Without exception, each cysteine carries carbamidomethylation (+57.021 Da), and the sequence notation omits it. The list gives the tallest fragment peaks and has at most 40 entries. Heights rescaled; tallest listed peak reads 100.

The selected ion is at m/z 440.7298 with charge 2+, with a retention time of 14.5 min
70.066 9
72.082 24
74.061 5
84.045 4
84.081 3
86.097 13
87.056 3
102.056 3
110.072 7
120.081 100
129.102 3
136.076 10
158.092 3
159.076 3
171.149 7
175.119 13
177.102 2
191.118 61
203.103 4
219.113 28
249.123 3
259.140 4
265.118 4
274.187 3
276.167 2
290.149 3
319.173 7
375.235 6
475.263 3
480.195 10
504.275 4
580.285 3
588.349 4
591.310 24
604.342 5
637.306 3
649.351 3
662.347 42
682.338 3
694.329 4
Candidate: AFASEVTR (confident, 99%)
Calculated monoisotopic mass: 879.4450 Da
Precursor error: +0.0 ppm
Backbone bonds with an ion: 6 of 7
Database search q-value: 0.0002
Measured neutral mass: 879.445 Da
Order not shown by the fragments: A1-F2
What each peak is: 72.082 V immonium | 74.061 T immonium | 84.045 E-H2O immonium | 102.056 E immonium | 120.081 F immonium | 158.092 y1-NH3+ | 159.076 AS internal | 175.119 y1+ | 191.118 a2+ | 219.113 b2+ | 259.140 y2-NH3+ | 276.167 y2+ | 290.149 b3+ | 375.235 y3+ | 504.275 y4+ | 591.310 y5+ | 662.347 y6+
Probably mixed in: HGGGGGGFGGGGFGSR [z=3] - 319.173 y3+ | 480.195 b7+ | 580.285 y6+ | 637.306 y7+ | 694.329 y8+

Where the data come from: Origin (species): Myxococcus xanthus DK 1622. Conditions of this sample: strain: DK1622 derivative. The digesting enzyme was trypsin. Analysis was carried out on Q Exactive.